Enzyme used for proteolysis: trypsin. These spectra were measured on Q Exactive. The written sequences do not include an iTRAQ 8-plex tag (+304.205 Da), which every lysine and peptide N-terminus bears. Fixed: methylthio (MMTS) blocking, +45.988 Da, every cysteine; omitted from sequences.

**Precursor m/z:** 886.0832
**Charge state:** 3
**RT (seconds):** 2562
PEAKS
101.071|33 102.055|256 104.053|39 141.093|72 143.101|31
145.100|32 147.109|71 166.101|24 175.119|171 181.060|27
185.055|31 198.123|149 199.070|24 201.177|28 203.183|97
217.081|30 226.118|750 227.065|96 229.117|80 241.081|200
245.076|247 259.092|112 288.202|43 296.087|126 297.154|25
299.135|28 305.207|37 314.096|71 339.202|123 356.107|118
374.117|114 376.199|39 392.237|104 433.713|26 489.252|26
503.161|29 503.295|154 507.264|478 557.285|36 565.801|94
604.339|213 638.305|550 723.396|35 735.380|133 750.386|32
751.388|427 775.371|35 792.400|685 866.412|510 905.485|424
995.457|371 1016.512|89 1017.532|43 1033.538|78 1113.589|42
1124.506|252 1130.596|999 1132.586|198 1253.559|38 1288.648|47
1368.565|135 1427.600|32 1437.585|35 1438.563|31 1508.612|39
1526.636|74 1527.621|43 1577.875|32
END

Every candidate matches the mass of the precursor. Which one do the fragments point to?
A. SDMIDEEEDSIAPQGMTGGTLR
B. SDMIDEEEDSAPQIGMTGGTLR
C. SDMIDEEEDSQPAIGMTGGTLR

B
Matching the b and y ions to the spectrum gives 17 for A, 21 for B and 17 for C.

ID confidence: 0.99
Peak assignments: 101.071 Q immonium, 102.055 E immonium, 104.053 M immonium, 175.119 y1, 198.123 internal-PQ-CO, 217.081 internal-DE-CO, 226.118 internal-PQ, 227.065 internal-DE-H2O, 229.117 internal-ID, 241.081 internal-EE-H2O, 245.076 internal-DE, 259.092 internal-EE, 288.202 y2, 297.154 internal-APQ, 339.202 internal-PQI, 356.107 internal-DEE-H2O, 374.117 internal-DEE, 392.237 b1, 489.252 b2-H2O, 503.161 internal-DEEE, 503.295 y5, 507.264 b2, 557.285 y11-NH3²⁺, 565.801 y11²⁺, 604.339 y6, 638.305 b3, 723.396 a4, 735.380 y7, 751.388 b4, 775.371 y8-NH3, 792.400 y8, 866.412 b5, 905.485 y9, 995.457 b6, 1016.512 y10-NH3, 1033.538 y10, 1113.589 y11-NH3, 1124.506 b7, 1130.596 y11, 1253.559 b8, 1288.648 y13, 1368.565 b9, 1437.585 b10-H2O, 1508.612 b11-H2O, 1526.636 b11